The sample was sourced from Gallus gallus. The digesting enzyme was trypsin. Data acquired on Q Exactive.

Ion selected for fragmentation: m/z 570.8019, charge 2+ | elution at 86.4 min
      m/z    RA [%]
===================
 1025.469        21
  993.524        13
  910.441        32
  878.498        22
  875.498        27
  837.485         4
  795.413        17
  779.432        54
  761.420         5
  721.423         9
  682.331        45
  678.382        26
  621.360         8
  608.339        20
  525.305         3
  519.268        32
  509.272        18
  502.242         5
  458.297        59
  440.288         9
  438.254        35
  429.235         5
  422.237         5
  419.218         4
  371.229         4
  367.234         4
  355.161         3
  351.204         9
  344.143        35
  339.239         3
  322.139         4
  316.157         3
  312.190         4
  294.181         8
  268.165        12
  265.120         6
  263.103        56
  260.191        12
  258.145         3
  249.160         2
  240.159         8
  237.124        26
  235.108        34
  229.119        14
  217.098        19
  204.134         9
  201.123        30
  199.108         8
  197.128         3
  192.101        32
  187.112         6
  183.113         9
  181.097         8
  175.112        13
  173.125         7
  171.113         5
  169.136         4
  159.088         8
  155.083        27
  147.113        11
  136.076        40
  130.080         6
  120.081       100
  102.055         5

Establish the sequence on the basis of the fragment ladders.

The neutral mass of the precursor (m/z 570.8019, 2+) is 1139.589 Da.

y series read C-terminus first; origin at water plus a proton (19.018):
y1 147.113: +128.095 = K
y(n) 458.297: +311.184 = a gap (residues unknown)
y(n) 621.360: +163.063 = Y
y(n) 678.382: +57.022 = G
y(n) 779.432: +101.050 = T
y(n) 878.498: +99.066 = V
y(n) 993.524: +115.026 = D
Spacing between the final y ion and MH+: 147.07 = F

Result: FDVTGY<gap 311.184>K, incomplete where a mass is shown.

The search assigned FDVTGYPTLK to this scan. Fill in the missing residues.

311.184 = PTL (calculated 311.185)
The peptide's calculated mass is 1139.586 Da.

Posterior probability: 99%
Ion assignments:
120.081  F immonium
458.297  y4
263.103  b2
779.432  y7
136.076  Y immonium
235.108  a2
201.123  VT internal
678.382  y6
878.498  y8
993.524  y9
147.113  y1
183.113  VT-H2O internal
440.288  y4-H2O
294.181  PTL-H2O internal
199.108  PT internal
181.097  PT-H2O internal
621.360  y5
761.420  y7-H2O
171.113  PT-CO internal
322.139  TGY internal
312.190  PTL internal
258.145  VTG internal
Probable co-eluting peptide: LDDLYGTWR [z=2] - b2 229.119, b3 344.143, y4 519.268, y5 682.331, y6 795.413, y7 910.441, y8 1025.469